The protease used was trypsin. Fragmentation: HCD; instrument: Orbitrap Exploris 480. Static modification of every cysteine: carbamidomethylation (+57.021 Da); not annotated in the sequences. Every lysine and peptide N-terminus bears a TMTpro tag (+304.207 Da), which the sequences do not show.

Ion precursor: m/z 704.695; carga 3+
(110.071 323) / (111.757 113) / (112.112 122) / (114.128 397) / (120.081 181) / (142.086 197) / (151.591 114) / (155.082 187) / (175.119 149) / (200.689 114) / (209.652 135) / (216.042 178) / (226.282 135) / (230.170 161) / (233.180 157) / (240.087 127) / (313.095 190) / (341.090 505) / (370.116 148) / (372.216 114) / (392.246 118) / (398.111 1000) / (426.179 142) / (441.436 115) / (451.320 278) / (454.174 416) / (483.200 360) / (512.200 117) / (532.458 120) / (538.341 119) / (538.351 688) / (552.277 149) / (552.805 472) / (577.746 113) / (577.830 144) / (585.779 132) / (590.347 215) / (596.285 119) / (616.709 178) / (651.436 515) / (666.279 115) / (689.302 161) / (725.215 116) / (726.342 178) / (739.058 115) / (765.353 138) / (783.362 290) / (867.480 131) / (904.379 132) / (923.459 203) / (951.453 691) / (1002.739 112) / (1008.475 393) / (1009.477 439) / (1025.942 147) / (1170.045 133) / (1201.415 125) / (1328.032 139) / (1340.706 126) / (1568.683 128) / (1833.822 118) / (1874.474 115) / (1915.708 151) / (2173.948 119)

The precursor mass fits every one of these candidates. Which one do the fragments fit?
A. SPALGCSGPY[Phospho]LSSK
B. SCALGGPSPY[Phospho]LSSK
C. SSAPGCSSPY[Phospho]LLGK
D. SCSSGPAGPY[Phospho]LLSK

Candidate D, SCSSGPAGPY[Phospho]LLSK. Matched b and y ions: 3 for A, 4 for B, 3 for C and 10 for D.

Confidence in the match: confident, 99%
What each peak is: 216.042 Y(ph) immonium, 392.246 b(1), 398.111 internal GPY[Phospho], 451.320 y(1), 454.174 internal PY[Phospho]L, 538.351 y(2), 552.277 b(2), 552.805 y(6)++, 651.436 y(3), 726.342 b(4), 765.353 b(5)-H2O, 783.362 b(5), 923.459 a(7), 951.453 b(7), 1008.475 b(8), 1009.477 b(8) isotope